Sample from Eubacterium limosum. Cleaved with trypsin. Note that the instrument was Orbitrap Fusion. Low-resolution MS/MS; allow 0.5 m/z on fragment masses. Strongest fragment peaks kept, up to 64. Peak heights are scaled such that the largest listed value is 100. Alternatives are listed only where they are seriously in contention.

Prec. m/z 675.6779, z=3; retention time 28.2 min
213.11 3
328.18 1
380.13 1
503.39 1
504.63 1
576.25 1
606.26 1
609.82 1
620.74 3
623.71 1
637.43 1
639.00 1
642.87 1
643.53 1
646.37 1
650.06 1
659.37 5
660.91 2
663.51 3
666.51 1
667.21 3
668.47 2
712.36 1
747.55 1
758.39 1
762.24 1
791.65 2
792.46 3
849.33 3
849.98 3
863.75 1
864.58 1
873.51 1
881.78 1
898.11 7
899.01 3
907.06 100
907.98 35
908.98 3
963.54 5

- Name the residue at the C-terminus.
  K, that is, lysine.

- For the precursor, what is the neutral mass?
  Neutral mass = 3 × (m/z − 1.00728) = 2024.012 Da.

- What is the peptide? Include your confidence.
  #1 VIDDNDIHTEDVGVGSIVK 99%

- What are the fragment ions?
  {"907.06": "y17^2", "898.11": "y17-H2O^2", "659.37": "y7", "963.54": "y18^2", "849.33": "y16^2", "620.74": "y12^2", "213.11": "b2", "668.47": "y13-H2O^2"}

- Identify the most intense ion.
  The signal at m/z 907.06 corresponds to y17^2, namely the last 17 residues (DDNDIHTEDVGVGSIVK), charge 2+.

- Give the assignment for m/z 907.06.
  The ion y17^2 accounts for m/z 907.06: the last 17 residues (DDNDIHTEDVGVGSIVK), charge 2+.

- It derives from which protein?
  Transcription elongation factor GreA (greA, A0AAC9QTA2), residues 79 to 97.

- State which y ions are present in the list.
  y7, y12, y16, y17 and y18.